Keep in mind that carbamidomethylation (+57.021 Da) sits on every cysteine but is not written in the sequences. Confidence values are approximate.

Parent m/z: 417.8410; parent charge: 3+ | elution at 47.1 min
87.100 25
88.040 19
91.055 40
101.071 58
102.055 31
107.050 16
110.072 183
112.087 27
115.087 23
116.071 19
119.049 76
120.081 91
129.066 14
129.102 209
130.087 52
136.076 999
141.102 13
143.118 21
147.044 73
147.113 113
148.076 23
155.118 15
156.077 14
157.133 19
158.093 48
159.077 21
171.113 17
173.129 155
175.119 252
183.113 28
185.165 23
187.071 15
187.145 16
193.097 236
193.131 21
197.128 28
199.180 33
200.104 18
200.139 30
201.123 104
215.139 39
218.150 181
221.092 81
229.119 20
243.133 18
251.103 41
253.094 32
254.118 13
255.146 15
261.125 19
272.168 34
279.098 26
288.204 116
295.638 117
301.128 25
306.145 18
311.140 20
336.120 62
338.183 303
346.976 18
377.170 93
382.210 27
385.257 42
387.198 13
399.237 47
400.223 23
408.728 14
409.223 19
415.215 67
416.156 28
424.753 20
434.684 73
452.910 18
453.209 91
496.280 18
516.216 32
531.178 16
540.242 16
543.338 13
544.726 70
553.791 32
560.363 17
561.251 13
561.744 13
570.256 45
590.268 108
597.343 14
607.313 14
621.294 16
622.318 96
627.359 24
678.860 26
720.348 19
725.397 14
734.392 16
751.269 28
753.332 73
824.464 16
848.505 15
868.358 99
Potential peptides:
  YGYDYHDYR (very high)
Calculated monoisotopic mass: 1250.4993 Da
Intensity explained: 53%
Cleavages seen: 8 of 8
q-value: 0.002
Cleavage: one end was not made by the enzyme
Order not shown by the fragments: none
Fragment matches: Imm-D (88.040), Imm-H (110.072), Imm-R-NH3 (112.087), Imm-Y (136.076), y_1-NH3 (158.093), y_1 (175.119), a_2 (193.097), b_2 (221.092), YD-CO internal (251.103), HD internal (253.094), YD internal (279.098), y_4²⁺ (295.638), YH internal (301.128), GYD internal (336.120), y_2 (338.183), y_5²⁺ (377.170), DYH internal (416.156), y_6²⁺ (434.684), y_3 (453.209), y_7²⁺ (516.216), y_8²⁺ (544.726), y_4 (590.268), y_5 (753.332), y_6 (868.358)

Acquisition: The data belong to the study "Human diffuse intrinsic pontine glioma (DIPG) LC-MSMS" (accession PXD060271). The biological material was derived from Homo sapiens. The sample: material: cells; extract: anti-Flag immunoprecipitation. Protein cleavage by trypsin. The instrument was Q Exactive HF, and the fragmentation method was HCD.